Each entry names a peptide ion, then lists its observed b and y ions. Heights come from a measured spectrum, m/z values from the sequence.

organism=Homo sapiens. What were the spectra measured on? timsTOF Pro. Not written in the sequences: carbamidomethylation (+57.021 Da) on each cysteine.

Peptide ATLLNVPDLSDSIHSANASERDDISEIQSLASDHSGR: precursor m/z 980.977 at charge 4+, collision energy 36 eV
286.18: 77 [b3], 319.17: 52 [y3], 329.65: 83 [y6++], 399.26: 72 [b4]
456.23: 38 [y4], 513.30: 45 [b5], 571.26: 77 [y5], 612.37: 60 [b6]
650.32: 73 [y12++], 658.29: 100 [y6], 729.33: 37 [y7], 842.41: 65 [y8]
929.44: 33 [y9], 937.54: 88 [b9], 1007.97: 66 [y18++], 1051.49: 53 [y19++]
1291.59: 7 [y24++], 1311.64: 35 [b25++], 1386.66: 35 [y13]

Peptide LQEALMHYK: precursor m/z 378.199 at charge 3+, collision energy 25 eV
242.15: 45 [b2], 371.19: 100 [b3], 442.23: 29 [b4], 447.24: 57 [y3]
555.31: 62 [b5], 578.28: 67 [y4], 691.36: 39 [y5], 762.40: 35 [y6]
891.44: 58 [y7]

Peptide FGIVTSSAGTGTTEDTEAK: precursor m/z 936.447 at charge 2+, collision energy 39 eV
318.18: 69 [b3], 417.25: 90 [b4], 518.30: 48 [b5], 692.36: 80 [b7]
763.40: 100 [b8], 793.36: 56 [y7], 921.47: 85 [b10], 951.43: 33 [y9]
1052.47: 40 [y10], 1109.50: 77 [y11], 1180.53: 34 [y12]

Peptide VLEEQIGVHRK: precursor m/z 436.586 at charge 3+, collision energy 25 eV
270.17: 34 [y4++], 298.68: 30 [y5++], 303.21: 37 [y2], 355.23: 41 [y6++]
419.26: 28 [y7++], 440.27: 30 [y3], 483.78: 30 [y8++], 539.34: 25 [y4]
548.30: 100 [y9++], 596.36: 89 [y5], 599.30: 12 [b5], 604.84: 60 [y10++]
709.45: 24 [y6], 837.51: 25 [y7], 966.55: 17 [y8]

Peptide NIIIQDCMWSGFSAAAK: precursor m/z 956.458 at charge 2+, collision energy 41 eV
228.13: 100 [b2], 341.22: 85 [b3], 360.22: 89 [y4], 447.26: 39 [y5]
454.30: 47 [b4], 594.32: 37 [y6], 651.35: 41 [y7], 738.38: 64 [y8]
857.42: 47 [b7], 924.46: 58 [y9], 988.46: 42 [b8], 1055.50: 45 [y10]
1330.56: 50 [y12], 1458.61: 14 [y13], 1571.70: 18 [y14]

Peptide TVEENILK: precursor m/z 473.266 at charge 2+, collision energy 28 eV
260.20: 13 [y2], 373.28: 15 [y3], 459.21: 19 [b4], 487.32: 11 [y4]
573.25: 15 [b5], 616.37: 15 [y5], 745.41: 100 [y6], 844.48: 17 [y7]

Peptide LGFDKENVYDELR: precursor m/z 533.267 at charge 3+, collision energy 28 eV
288.20: 11 [y2], 348.17: 9 [y5++], 402.70: 22 [b7++], 417.25: 61 [y3]
433.21: 10 [b4], 452.23: 8 [b8++], 532.27: 79 [y4], 561.30: 10 [b5]
583.30: 19 [y9++], 640.81: 13 [y10++], 690.35: 16 [b6], 695.34: 100 [y5]
714.34: 19 [y11++], 742.85: 43 [y12++], 794.40: 17 [y6], 804.39: 31 [b7]
903.46: 3 [b8], 908.45: 23 [y7], 1037.49: 24 [y8], 1066.52: 6 [b9]
1165.58: 17 [y9], 1280.61: 5 [y10]

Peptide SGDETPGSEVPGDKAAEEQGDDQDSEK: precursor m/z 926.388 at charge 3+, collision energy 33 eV
363.19: 36 [y3], 389.13: 74 [b4], 490.18: 100 [b5], 606.27: 22 [y5]
721.30: 35 [y6], 731.28: 40 [b8], 832.85: 49 [y15++], 909.88: 46 [y17++]
959.40: 27 [b10], 959.42: 29 [y18++], 1021.41: 25 [y9], 1023.94: 12 [y19++]
1056.45: 47 [b11], 1067.46: 26 [y20++], 1095.97: 45 [y21++], 1144.49: 74 [y22++]
1150.48: 37 [b23++], 1195.02: 41 [y23++], 1279.49: 6 [y11]

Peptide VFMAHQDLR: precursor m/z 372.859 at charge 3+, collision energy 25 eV
288.20: 51 [y2], 334.68: 50 [y5++], 403.23: 75 [y3], 435.72: 51 [y7++]
509.25: 45 [y8++], 531.29: 99 [y4], 668.35: 100 [y5], 739.38: 45 [y6]
870.43: 42 [y7]

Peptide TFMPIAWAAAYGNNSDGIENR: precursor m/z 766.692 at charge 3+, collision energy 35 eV
249.12: 77 [b2], 289.16: 92 [y2], 380.16: 20 [b3], 418.20: 62 [y3]
531.29: 42 [y4], 538.24: 59 [y10++], 588.31: 42 [y5], 590.30: 32 [b5]
619.77: 50 [y11++], 655.29: 61 [y12++], 661.34: 25 [b6], 703.34: 31 [y6]
790.37: 48 [y7], 847.42: 25 [b7], 904.41: 17 [y8], 918.45: 6 [b8]
1018.45: 100 [y9], 1025.48: 98 [y19++], 1075.48: 30 [y10], 1238.54: 63 [y11]
1280.61: 43 [b12]

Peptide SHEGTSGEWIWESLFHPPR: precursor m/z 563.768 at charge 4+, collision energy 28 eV
272.17: 39 [y2], 369.22: 45 [y3], 383.72: 81 [y6++], 411.16: 47 [b4]
427.24: 51 [y7++], 486.20: 55 [b9++], 491.76: 47 [y8++], 506.28: 36 [y4]
512.21: 38 [b5], 584.80: 52 [y9++], 599.24: 30 [b6], 641.34: 100 [y10++]
653.35: 45 [y5], 656.26: 29 [b7], 734.38: 77 [y11++], 785.31: 43 [b8]
798.90: 20 [y12++], 800.36: 40 [b14++], 853.47: 5 [y7], 971.39: 45 [b9]
982.51: 46 [y8], 1084.47: 24 [b10], 1168.59: 28 [y9]

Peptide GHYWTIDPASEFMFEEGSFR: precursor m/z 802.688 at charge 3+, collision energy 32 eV
322.19: 59 [y2], 358.15: 95 [b3], 409.22: 79 [y3], 436.20: 61 [y7++]
466.24: 46 [y4], 485.72: 95 [b8++], 501.72: 79 [y8++], 521.24: 46 [b9++]
544.23: 38 [b4], 564.76: 62 [b10++], 575.26: 52 [y9++], 595.28: 62 [y5]
629.28: 51 [b11++], 645.28: 75 [b5], 683.29: 21 [y11++], 702.81: 49 [b12++]
724.33: 79 [y6], 758.36: 71 [b6], 767.34: 98 [y13++], 768.33: 65 [b13++]
841.87: 96 [b14++], 871.39: 100 [y7], 873.39: 96 [b7], 1002.43: 60 [y8]
1041.48: 34 [b9], 1128.51: 21 [b10], 1149.50: 60 [y9], 1257.55: 56 [b11]
1278.55: 58 [y10], 1365.58: 81 [y11], 1404.62: 54 [b12]

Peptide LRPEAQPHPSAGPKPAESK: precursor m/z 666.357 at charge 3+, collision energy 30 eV
396.72: 100 [b7++], 434.22: 33 [y4], 442.75: 70 [y9++], 465.25: 60 [b8++]
486.26: 34 [y10++], 496.29: 53 [b4], 513.78: 19 [b9++], 531.28: 81 [y5]
534.79: 71 [y11++], 557.29: 52 [b10++], 567.32: 42 [b5], 621.32: 46 [b12++]
651.84: 60 [y13++], 695.38: 55 [b6], 733.90: 45 [b14++], 813.45: 32 [y8]
884.48: 60 [y9], 929.50: 35 [b8], 1068.57: 35 [y11], 1205.63: 29 [y12]

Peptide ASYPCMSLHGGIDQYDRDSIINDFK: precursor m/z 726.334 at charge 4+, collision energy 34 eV
294.18: 60 [y2], 409.21: 53 [y3], 419.19: 100 [b4], 523.25: 39 [y4]
554.29: 82 [y9++], 636.34: 76 [y5], 710.26: 68 [b6], 749.42: 62 [y6]
757.37: 42 [y12++], 836.45: 50 [y7], 899.93: 89 [y15++], 928.44: 74 [y16++]
996.97: 58 [y17++], 1053.52: 33 [y18++], 1097.03: 60 [y19++], 1107.58: 40 [y9]